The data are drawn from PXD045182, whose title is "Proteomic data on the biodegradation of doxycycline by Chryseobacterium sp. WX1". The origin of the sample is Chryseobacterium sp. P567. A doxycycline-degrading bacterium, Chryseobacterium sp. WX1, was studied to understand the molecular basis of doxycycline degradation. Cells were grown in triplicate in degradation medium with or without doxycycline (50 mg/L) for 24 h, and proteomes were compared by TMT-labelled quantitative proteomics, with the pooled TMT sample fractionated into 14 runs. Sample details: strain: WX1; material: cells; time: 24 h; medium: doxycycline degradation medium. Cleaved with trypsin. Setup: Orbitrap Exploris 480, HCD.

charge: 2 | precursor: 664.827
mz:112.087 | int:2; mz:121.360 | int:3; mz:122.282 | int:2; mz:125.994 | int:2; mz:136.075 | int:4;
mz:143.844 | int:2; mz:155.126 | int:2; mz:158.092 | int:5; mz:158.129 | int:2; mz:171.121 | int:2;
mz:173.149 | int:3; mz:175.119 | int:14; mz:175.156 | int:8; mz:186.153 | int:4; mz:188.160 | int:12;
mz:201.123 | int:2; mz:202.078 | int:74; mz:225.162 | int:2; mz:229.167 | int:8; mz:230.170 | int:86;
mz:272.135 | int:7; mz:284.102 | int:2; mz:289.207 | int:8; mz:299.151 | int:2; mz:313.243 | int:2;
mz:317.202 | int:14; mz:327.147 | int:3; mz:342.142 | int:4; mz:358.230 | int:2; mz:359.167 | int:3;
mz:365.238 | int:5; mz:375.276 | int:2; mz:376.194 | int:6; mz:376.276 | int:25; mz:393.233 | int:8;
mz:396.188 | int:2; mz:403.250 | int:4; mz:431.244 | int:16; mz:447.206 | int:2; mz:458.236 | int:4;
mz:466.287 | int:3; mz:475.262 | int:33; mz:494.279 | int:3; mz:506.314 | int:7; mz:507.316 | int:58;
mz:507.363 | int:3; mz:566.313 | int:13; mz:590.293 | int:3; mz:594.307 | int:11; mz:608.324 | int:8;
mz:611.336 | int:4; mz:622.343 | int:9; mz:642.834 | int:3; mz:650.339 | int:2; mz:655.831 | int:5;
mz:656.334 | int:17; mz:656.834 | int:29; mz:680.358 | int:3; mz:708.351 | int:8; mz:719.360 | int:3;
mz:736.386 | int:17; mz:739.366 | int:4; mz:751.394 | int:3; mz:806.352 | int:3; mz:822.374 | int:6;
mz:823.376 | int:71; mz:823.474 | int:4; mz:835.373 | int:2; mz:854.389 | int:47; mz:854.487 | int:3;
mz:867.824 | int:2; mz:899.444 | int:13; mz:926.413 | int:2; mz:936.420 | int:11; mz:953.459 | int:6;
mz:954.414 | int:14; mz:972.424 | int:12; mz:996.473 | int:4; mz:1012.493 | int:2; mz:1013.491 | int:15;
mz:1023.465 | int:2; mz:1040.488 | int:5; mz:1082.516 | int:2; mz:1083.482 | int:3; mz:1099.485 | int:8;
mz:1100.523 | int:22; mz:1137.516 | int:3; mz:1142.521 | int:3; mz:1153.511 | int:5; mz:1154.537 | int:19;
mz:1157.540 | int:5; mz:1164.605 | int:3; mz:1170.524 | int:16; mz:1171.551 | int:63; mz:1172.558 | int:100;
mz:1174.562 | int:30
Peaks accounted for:
175.12,y1
376.19,y3
475.26,y4
590.29,y5
835.37,y7
936.42,y8
393.23,b1
494.28,b2
608.32,b3
739.37,b4
854.39,b5
953.46,b6
1040.49,b7
1154.54,b8
158.09,y1-NH3
272.14,y2-NH3
359.17,y3-NH3
458.24,y4-NH3
1023.47,b7-NH3
1137.52,b8-NH3
365.24,a1
466.29,a2
1012.49,a7
112.09,Imm-R-NH3
136.08,Imm-Y
230.17,intact tag
Peptide: (+229.16)-YTNMDVSNR (confidence 0.99)
Monoisotopic mass: 1327.6393 Da; Intensity explained: 27%; Bond coverage: 8 of 8; Measured neutral mass: 1327.639 Da